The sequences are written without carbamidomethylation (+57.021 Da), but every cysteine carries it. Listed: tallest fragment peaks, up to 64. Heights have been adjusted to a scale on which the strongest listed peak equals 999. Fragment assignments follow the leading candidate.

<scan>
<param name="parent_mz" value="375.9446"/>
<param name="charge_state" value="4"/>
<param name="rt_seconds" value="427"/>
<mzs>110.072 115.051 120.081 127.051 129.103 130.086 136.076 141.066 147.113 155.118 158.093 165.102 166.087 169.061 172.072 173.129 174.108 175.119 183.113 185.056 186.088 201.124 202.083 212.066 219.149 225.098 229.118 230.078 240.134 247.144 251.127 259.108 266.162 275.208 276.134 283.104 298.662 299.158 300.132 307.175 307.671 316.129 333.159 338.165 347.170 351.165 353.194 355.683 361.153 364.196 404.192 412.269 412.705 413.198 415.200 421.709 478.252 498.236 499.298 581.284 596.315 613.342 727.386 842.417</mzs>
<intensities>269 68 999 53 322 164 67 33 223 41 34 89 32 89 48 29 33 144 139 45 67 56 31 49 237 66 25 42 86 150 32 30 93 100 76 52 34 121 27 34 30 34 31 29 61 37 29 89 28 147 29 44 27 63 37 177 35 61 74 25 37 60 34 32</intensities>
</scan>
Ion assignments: y1 at 147.113; y2 at 275.208; y3 at 412.269; y4 at 499.298; y5 at 613.342; y5^2 at 307.175; y6 at 727.386; y6^2 at 364.196; y7 at 842.417; y7^2 at 421.709; y8^2 at 478.252; b2 at 247.144; y1-H2O at 129.103; y1-NH3 at 130.086; y5-NH3 at 596.315; y5-NH3^2 at 298.662; y6-NH3^2 at 355.683; y7-H2O^2 at 412.705; y7-NH3^2 at 413.198; b4-NH3 at 415.200; a2 at 219.149; internal QG-CO at 158.093; internal GN at 172.072; internal QG at 186.088; internal LD-CO at 201.124; internal NS at 202.083; internal SH at 225.098; internal LD at 229.118; internal DN at 230.078; internal HK at 266.162; internal FQ at 276.134; internal QGN at 300.132; internal SHK at 353.194; H immonium at 110.072; F immonium at 120.081
Interpretation: VFQGNLDNNSHKK (prob. 99%)
Modifications: none | Monoisotopic mass: 1499.7481 Da | Precursor mass error: +0.8 ppm | Intensity explained: 71% | Bond coverage: 9 of 12 | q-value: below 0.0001 | From protein: Lactadherin (Mfge8, P21956) | Position in protein: 419-431 | Residues the ladder does not order: V1-F2, Q3-N5

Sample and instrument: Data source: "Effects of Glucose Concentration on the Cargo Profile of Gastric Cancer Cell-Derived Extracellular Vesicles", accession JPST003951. Source organism: Mus musculus. Sample details: strain: GAN-KP gastric cancer cells; material: extracellular vesicles from conditioned medium. Protein digestion was performed with trypsin. Instrument for these spectra: Q Exactive.